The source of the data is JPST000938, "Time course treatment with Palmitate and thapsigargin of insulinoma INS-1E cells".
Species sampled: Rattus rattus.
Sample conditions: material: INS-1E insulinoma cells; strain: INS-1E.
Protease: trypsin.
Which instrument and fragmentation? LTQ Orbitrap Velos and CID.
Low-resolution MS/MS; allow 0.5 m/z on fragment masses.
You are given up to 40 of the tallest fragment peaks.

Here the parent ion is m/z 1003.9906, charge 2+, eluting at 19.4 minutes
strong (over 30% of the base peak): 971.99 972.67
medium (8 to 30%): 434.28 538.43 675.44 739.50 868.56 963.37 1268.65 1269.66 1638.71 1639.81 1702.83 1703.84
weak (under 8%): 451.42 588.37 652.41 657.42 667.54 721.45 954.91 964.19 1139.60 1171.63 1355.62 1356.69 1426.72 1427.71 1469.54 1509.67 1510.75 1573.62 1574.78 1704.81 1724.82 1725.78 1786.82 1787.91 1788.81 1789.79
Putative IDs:
* [+304.2054]-EM[+15.9949]ASPSSESNESK[+304.2054]	near certain
Modified residues: an iTRAQ 8-plex tag on the N-terminus, oxidation on M2 and an iTRAQ 8-plex tag on K13
Backbone bonds with an ion: 9 of 12
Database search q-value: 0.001
Source protein: SEC23-interacting protein (Sec23ip, A6IA18)
Protein positions: 733-745
Order taken from the database: S6-E8, S9-N10
Identified fragments: 1268.65 y9, 434.28 b1, 739.50 b4, 538.43 y2, 1269.66 y9 M+1, 868.56 y5, 1355.62 y10, 1426.72 y11, 721.45 b4-H2O, 652.41 b3, 1573.62 y12, 1574.78 y12 M+1, 1427.71 y11 M+1, 1171.63 y8, 1139.60 b8, 451.42 y1, 1469.54 b11, 1356.69 y10 M+1, 667.54 y3